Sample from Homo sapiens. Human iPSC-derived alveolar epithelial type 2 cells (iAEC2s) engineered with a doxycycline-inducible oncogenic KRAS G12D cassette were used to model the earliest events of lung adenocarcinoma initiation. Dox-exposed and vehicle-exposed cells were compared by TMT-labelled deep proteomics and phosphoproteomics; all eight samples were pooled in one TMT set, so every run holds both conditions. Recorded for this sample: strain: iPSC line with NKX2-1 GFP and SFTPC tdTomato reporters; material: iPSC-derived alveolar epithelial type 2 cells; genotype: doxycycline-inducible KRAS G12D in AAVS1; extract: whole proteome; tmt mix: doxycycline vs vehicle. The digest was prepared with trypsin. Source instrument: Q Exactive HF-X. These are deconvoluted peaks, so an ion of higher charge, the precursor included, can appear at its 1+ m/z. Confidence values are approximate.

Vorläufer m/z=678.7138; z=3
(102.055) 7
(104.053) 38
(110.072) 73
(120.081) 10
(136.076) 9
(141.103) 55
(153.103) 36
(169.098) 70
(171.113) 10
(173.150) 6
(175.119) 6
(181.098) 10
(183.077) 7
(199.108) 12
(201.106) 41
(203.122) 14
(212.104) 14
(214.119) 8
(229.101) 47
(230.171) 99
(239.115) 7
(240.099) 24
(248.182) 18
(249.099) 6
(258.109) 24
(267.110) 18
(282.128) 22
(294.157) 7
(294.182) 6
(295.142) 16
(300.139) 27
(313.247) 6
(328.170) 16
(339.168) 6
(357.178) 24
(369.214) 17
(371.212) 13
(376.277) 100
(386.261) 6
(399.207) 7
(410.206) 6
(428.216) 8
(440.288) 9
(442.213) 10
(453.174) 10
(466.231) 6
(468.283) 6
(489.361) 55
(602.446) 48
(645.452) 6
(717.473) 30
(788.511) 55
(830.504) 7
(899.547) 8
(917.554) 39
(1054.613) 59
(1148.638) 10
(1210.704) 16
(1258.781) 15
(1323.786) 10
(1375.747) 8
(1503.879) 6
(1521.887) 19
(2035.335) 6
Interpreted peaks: y1 376.277, y2 489.361, y3 602.446, y4 717.473, y5 788.511, y6 917.554, y7 1054.613, y9 1210.704, y10 1323.786, y12 1521.887, b2 169.098, b3 300.139, b4 399.207, y6-H2O 899.547, y12-H2O 1503.879, b3-H2O 282.128, a2 141.103, a4 371.212, internal-LG 171.113, internal-PT-H2O 181.098, internal-PT 199.108, internal-PM-CO 201.106, internal-NP 212.104, internal-VN 214.119, internal-PM 229.101, internal-HE-CO 239.115, internal-HE-H2O 249.099, internal-HE 267.110, internal-GVH 294.157, internal-PMV 328.170, internal-PTLG 369.214, internal-PMVN 442.213, internal-HEAD 453.174, internal-PTLGV 468.283, immonium E 102.055, immonium M 104.053, immonium H 110.072, whole tag 230.171
Top candidate: APMVNPTLGVHEADLLK[TMT6plex]
Confidence in the match: almost certain
Mods: a TMT 6/10/11-plex tag on K17 | Calculated monoisotopic mass: 2033.1182 Da | Mass error: +0.7 ppm | Share of listed intensity explained: 79% | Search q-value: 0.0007 | Species: Homo sapiens | Measured neutral mass: 2033.120 Da | Order not fixed by the main ion series: A1-P2, P6-T7, G9-V10